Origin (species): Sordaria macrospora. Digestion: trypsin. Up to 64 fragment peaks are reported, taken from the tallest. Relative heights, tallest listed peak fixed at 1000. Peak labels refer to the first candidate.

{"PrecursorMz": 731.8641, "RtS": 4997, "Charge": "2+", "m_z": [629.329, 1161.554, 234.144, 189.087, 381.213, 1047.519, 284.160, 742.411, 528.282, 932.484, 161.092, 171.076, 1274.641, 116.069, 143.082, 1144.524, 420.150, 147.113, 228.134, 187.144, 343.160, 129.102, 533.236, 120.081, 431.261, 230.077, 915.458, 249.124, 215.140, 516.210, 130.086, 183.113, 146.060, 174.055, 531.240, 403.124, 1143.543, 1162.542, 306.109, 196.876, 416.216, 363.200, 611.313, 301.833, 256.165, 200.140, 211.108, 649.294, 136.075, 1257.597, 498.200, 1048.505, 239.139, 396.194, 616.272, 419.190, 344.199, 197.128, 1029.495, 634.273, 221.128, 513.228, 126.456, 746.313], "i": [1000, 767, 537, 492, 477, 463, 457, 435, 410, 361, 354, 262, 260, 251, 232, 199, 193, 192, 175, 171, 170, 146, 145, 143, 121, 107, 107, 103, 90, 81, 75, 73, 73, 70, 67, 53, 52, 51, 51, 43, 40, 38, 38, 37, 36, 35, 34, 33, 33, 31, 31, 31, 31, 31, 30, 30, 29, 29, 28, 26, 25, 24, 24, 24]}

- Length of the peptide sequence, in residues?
  Number of residues: 12.

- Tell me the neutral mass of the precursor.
  Take the m/z, subtract 1.00728, multiply what remains by 2, and you get 1461.714 Da.

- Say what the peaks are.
  y1 147.113
y2 234.144
y3 381.213
y4 528.282
y5 629.329
y6 742.411
y7 932.484
y8 1047.519
y9 1161.554
y10 1274.641
b2 189.087
b4 416.216
b5 531.240
y1-H2O 129.102
y1-NH3 130.086
y3-H2O 363.200
y5-H2O 611.313
y7-NH3 915.458
y8-H2O 1029.495
y9-H2O 1143.543
y9-NH3 1144.524
b2-H2O 171.076
b3-H2O 284.160
b5-H2O 513.228
a2 161.092
internal TL-CO 187.144
internal TL-H2O 197.128
internal LN-CO 200.140
internal TL 215.140
internal TF-CO 221.128
internal LN 228.134
internal ND 230.077
internal TF 249.124
internal DW[+3.9949] 306.109
internal LND 343.160
internal TFF 396.194
internal DW[+3.9949]I 419.190
internal NDW[+3.9949] 420.150
internal LNDW[+3.9949] 533.236
imm. F 120.081

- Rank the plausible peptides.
  1. STLNDW[+3.9949]ITFFSK (high, 90%)

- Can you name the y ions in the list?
  y1, y2, y3, y4, y5, y6, y7, y8, y9 and y10.